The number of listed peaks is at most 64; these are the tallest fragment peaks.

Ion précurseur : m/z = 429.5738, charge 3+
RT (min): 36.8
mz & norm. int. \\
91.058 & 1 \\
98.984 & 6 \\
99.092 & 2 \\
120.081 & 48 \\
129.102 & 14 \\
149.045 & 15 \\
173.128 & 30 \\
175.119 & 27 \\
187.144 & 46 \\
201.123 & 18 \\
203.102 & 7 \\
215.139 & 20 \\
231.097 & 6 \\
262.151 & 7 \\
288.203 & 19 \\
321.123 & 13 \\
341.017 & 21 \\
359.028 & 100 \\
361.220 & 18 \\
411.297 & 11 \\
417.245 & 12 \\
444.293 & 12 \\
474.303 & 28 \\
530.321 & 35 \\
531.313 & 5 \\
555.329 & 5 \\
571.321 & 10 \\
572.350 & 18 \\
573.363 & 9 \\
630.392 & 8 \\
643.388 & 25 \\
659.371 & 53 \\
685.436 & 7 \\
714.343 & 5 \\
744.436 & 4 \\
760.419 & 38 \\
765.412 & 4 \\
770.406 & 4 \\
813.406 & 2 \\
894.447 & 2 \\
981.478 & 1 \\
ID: NKNLDEVLVSR
Posterior probability: 0.90
Modifications: none
Calculated monoisotopic mass: 1285.6990 Da
Explained intensity: 12%
Cleavages seen: 5 of 10
Neutral mass: 1285.700 Da
Annotated peaks: 175.12 [y1] | 262.15 [y2] | 361.22 [y3] | 474.30 [y4] | 714.34 [b6] | 813.41 [b7]

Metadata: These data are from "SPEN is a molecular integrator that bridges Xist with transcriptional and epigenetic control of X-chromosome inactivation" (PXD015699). The sample originates from Mus musculus. The study asks how the Xist-binding protein SPEN mediates gene silencing during X-chromosome loss of activity in mouse embryos and embryonic stem cells. Proteomics after GFP-trap pull-down from nuclear extracts was used to identify protein partners of SPEN's SPOC domain. Sample conditions: material: nuclear extract; extract: GFP-trap immunoprecipitate. The sample was digested using trypsin. Tandem mass spectra were obtained on Q Exactive HF-X by means of HCD fragmentation.